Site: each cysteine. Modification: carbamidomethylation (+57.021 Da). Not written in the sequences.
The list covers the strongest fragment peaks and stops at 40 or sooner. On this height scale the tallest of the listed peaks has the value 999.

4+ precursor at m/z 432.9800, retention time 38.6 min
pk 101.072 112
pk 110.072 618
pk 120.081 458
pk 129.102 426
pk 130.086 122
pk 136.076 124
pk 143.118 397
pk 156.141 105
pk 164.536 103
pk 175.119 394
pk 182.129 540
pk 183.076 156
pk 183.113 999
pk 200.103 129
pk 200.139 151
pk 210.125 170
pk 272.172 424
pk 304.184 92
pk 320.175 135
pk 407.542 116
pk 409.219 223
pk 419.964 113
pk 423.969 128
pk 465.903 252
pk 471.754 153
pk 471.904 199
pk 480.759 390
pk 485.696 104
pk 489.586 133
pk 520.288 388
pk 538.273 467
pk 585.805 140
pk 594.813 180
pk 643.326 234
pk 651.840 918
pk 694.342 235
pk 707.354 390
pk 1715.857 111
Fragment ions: y1 +R (175.119), y2 +P (272.172), y3++ +F (210.125), y4 +T (520.288), y7++ +RFH (480.759), y8++ +D (538.273), y9++ +L (594.813), y10++ +N (651.840), y5-H2O++ (320.175), y7-H2O++ (471.754), y9-H2O++ (585.805), y10-NH3++ (643.326), y11-NH3++ (707.354), b4-H2O (409.219), a1 (101.072), a2 (200.139), internal AQ (200.103), imm H (110.072), imm F (120.081)
Assignment: QVAQNLDRFHTFPR
How sure: 0.98
Monoisotopic mass: 1727.8856 Da
Precursor error: +3.1 ppm
Intensity explained: 58%
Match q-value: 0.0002
From protein: Delta-1-pyrroline-5-carboxylate dehydrogenase, mitochondrial (ALDH4A1, P30038)
Species: Homo sapiens
Precursor neutral mass: 1727.891 Da

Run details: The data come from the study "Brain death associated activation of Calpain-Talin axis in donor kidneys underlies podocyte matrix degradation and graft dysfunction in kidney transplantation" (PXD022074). The material is from Homo sapiens. Sample conditions: run type: fraction series; material: kidney cortex biopsy, pooled; fraction: gel slice 15. The protease here was trypsin. Acquisition was done on Q Exactive HF.